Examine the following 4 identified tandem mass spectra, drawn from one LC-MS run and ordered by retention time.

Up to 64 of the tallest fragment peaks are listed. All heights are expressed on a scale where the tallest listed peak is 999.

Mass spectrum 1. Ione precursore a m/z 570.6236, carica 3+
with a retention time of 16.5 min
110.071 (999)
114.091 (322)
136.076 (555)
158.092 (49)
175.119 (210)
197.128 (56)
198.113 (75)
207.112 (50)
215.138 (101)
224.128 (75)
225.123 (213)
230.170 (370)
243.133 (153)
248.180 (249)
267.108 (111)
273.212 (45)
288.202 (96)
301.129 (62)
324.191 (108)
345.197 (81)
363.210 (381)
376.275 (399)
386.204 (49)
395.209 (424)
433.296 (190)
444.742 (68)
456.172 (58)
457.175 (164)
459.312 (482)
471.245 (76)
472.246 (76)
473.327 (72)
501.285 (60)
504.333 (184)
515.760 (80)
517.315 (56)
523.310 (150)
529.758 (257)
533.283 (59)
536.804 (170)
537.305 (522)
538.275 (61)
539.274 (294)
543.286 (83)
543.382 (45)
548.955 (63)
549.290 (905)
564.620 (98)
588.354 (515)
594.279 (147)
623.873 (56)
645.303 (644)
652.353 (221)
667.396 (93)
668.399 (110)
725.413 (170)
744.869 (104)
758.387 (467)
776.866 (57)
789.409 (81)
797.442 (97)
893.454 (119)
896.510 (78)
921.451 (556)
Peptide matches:
1. [TMT6plex]-EGNDLYHEM[Oxidation]K[TMT6plex], 99%
Intensity explained: 62%
Cleavages seen: 6 of 9
Labelled peaks:
- H immonium, 110.071
- Y immonium, 136.076
- tag ion, 230.170
- y4-CH4SO++, 363.210
- y1, 376.275
- y4-H2O++, 386.204
- y4++, 395.209
- y2-CH4SO, 459.312
- y6-CH4SO++, 501.285
- y2, 523.310
- b7++, 529.758
- y6++, 533.283
- prec-CH4SO+++, 549.290
- prec-H2O+++, 564.620
- y3-CH4SO, 588.354
- b8++, 594.279
- b4, 645.303
- y3, 652.353
- y4-CH4SO, 725.413
- b5, 758.387
- y4, 789.409
- a6, 893.454
- b6, 921.451

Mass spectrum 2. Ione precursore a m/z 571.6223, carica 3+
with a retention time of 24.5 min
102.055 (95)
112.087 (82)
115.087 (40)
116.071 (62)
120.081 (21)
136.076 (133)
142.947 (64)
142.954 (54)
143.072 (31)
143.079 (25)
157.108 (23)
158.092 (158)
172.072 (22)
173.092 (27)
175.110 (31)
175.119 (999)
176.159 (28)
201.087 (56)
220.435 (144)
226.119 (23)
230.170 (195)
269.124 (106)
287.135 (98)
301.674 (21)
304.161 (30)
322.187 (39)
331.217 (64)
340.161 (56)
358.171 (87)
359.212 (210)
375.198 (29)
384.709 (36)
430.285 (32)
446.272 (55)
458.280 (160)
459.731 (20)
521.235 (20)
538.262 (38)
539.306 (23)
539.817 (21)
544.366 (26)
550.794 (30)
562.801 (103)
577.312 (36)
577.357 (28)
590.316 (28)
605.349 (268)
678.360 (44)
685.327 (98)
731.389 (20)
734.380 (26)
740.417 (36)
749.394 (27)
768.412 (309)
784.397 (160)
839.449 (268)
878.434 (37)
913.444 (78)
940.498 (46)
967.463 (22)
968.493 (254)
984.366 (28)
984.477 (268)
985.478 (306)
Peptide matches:
1. [TMT6plex]-M[Oxidation]VNSGTEATMSALR, 99%
Intensity explained: 32%
Cleavages seen: 7 of 13
Labelled peaks:
- E immonium, 102.055
- R-NH3 immonium, 112.087
- y1-H2O, 157.108
- y1-NH3, 158.092
- y1, 175.119
- tag ion, 230.170
- internal VNSG, 358.171
- y7++, 375.198
- y4, 446.272
- y5, 577.312
- b3, 590.316
- y6, 678.360
- y7-H2O, 731.389
- y7, 749.394
- y8, 878.434
Likely also present: [TMT6plex]-EVFYAER (2+), giving y2 304.161, b2 458.280, y4 538.262, b3 605.349, y5 685.327, b4 768.412, y6 784.397, b5 839.449, b6 968.493

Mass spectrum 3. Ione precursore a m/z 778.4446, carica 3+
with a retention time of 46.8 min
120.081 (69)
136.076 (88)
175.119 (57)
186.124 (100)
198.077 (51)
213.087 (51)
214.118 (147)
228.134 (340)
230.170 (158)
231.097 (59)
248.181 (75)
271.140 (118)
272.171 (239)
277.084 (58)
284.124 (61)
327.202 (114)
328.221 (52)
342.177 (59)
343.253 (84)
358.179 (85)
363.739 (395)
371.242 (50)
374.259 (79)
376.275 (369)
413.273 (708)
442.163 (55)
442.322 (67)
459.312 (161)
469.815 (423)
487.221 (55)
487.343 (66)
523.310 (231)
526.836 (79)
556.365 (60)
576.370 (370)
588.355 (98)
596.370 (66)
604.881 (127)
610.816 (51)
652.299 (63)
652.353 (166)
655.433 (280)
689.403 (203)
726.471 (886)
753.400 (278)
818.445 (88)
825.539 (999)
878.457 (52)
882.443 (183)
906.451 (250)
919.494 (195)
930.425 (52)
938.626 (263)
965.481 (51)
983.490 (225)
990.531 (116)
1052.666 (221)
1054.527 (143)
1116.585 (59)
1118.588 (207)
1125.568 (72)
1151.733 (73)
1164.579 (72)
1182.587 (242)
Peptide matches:
1. [TMT6plex]-IVGGVAVINVGAATETEM[Oxidation]K[TMT6plex], 99%
Intensity explained: 66%
Cleavages seen: 17 of 18
Labelled peaks:
- internal NV-CO, 186.124
- internal TE-H2O, 213.087
- internal NV, 214.118
- internal IN, 228.134
- tag ion, 230.170
- internal TE, 231.097
- internal NVG, 271.140
- internal EM[Oxidation], 277.084
- internal VIN, 327.202
- internal NVGA, 342.177
- b1, 343.253
- y1, 376.275
- b2, 442.322
- y2-CH4SO, 459.312
- y2, 523.310
- b4, 556.365
- y3-CH4SO, 588.355
- y3, 652.353
- b5, 655.433
- y4-CH4SO, 689.403
- b6, 726.471
- y4, 753.400
- y5-CH4SO, 818.445
- b7, 825.539
- y5, 882.443
- y6-CH4SO, 919.494
- b8, 938.626
- y6-H2O, 965.481
- y6, 983.490
- y7-CH4SO, 990.531
- b9, 1052.666
- y7, 1054.527
- y9-CH4SO, 1118.588
- y8, 1125.568
- b10, 1151.733
- y9-H2O, 1164.579
- y9, 1182.587

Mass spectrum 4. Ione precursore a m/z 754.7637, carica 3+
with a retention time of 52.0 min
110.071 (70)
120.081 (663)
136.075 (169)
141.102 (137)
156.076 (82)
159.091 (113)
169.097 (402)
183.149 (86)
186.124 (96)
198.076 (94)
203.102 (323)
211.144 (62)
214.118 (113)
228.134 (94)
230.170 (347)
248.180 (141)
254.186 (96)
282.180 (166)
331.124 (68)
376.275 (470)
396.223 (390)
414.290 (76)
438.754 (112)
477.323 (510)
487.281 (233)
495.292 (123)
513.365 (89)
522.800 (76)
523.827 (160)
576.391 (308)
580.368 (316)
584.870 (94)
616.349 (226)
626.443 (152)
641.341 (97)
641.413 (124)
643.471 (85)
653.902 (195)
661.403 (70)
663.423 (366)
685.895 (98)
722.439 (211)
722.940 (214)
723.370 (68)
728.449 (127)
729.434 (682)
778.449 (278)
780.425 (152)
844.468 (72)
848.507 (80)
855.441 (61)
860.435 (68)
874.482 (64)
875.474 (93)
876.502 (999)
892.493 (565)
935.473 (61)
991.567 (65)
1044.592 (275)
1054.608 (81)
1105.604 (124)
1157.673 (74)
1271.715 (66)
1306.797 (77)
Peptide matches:
1. [TMT6plex]-EGSLLFPAINVNDSVTK[TMT6plex], 99%
Intensity explained: 65%
Cleavages seen: 12 of 16
Labelled peaks:
- F immonium, 120.081
- internal PA-CO, 141.102
- internal PA, 169.097
- internal NV-CO, 186.124
- internal NV, 214.118
- internal IN, 228.134
- tag ion, 230.170
- internal PAI, 282.180
- y1, 376.275
- internal PAIN, 396.223
- y2, 477.323
- y7-H2O++, 487.281
- internal PAINV, 495.292
- y3, 576.391
- b4, 616.349
- y4, 663.423
- b5, 729.434
- y5, 778.449
- a6, 848.507
- y6-H2O, 874.482
- y6-NH3, 875.474
- b6, 876.502
- y6, 892.493
- y7, 991.567
- b8, 1044.592
- y8, 1105.604
- b9, 1157.673
- b10, 1271.715

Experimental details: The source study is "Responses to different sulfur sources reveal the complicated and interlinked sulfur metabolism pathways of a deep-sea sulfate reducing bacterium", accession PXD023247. The sample derives from Oceanidesulfovibrio marinus. Sample conditions: run type: fraction series; strain: CS1; material: cells. Protease: trypsin. Note that the data were acquired on Q Exactive Plus with HCD fragmentation.